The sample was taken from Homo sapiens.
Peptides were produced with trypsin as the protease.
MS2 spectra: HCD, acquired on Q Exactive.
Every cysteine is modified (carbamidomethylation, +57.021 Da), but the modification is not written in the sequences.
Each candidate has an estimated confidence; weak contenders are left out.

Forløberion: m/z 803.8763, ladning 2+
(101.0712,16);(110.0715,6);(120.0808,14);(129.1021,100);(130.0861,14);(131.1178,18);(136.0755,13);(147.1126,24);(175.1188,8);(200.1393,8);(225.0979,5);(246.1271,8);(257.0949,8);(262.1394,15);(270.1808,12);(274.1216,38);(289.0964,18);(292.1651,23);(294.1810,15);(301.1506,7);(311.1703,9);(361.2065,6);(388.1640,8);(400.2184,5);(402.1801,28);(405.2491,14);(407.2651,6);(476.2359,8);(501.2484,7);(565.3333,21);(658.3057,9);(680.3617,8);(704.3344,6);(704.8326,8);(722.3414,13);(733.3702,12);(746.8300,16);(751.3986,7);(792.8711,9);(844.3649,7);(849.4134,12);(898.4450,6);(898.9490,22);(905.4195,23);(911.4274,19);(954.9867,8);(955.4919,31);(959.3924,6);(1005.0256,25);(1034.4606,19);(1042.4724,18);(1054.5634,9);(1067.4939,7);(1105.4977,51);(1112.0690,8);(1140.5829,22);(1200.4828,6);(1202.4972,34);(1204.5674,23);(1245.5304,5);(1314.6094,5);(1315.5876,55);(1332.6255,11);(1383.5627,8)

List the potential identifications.
YKLCMCADGTLFK - high

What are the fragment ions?
147.11 -> y1+, 294.18 -> y2+, 407.27 -> y3+, 565.33 -> y5+, 680.36 -> y6+, 751.40 -> y7+, 911.43 -> y8+, 1042.47 -> y9+, 1202.50 -> y10+, 1315.59 -> y11+, 722.34 -> y12++, 292.17 -> b2+, 405.25 -> b3+, 1200.48 -> b10+, 129.10 -> y1-H2O+, 130.09 -> y1-NH3+, 120.08 -> immonium F, 136.08 -> immonium Y

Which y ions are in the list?
y1, y2, y3, y5, y6, y7, y8, y9, y10, y11 and y12.

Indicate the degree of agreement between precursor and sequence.
The theoretical value, m/z 803.8749, yields a relative error of +1.7 ppm.

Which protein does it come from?
Beta-sarcoglycan (SGCB, Q16585), residues 285 to 297.